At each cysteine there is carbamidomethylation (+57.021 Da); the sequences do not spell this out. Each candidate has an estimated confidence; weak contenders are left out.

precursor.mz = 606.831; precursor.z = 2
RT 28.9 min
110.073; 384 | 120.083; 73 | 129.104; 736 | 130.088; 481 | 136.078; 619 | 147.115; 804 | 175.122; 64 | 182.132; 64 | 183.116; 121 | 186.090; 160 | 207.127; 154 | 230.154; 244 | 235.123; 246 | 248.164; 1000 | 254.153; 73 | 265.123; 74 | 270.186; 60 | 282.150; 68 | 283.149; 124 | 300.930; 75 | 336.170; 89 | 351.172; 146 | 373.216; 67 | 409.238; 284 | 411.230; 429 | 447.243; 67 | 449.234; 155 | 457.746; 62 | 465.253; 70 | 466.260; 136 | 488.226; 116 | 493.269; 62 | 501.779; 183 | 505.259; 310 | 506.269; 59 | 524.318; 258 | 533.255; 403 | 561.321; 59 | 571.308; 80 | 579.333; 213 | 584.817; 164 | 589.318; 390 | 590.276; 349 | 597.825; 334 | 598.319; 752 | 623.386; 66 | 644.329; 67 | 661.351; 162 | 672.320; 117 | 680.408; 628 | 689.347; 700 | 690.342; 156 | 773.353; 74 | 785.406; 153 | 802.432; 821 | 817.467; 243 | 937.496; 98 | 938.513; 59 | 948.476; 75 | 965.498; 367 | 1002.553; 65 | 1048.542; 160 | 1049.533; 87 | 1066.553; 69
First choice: (pyro)-QVANHGVLYTK
Estimated confidence: 0.99
Modified residues: cyclisation to pyroglutamate on the N-terminus; Elemental formula: C55H85N15O16; Explained intensity: 81%; Bond coverage: 9 of 10; Precursor neutral mass: 1211.647 Da; Order not fixed by the main ion series: Q1-V2
Fragment assignments: 147.115 y1 | 248.164 y2 | 411.230 y3 | 524.318 y4 | 623.386 y5 | 680.408 y6 | 817.467 y7 | 409.238 y7++ | 466.260 y8++ | 1002.553 y9 | 501.779 y9++ | 282.150 b3 | 533.255 b5 | 590.276 b6 | 689.347 b7 | 802.432 b8 | 965.498 b9 | 1066.553 b10 | 129.104 y1-H2O | 130.088 y1-NH3 | 230.154 y2-H2O | 457.746 y8-NH3++ | 493.269 y9-NH3++ | 265.123 b3-NH3 | 672.320 b7-NH3 | 336.170 b7-H2O++ | 785.406 b8-NH3 | 948.476 b9-NH3 | 1048.542 b10-H2O | 183.116 a2 | 254.153 a3 | 505.259 a5 | 661.351 a7 | 597.825 parent-H2O++ | 598.319 parent-NH3++ | 186.090 int(AN) | 270.186 int(GVL) | 110.073 immonium H | 136.078 immonium Y

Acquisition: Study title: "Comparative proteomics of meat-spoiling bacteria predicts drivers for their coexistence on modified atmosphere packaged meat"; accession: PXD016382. The sample: material: bacterial cells; medium: meat simulation medium; time: exponential growth phase. The enzyme used for digestion was trypsin. The instrument in this experiment was Q Exactive HF-X; ions were fragmented by HCD.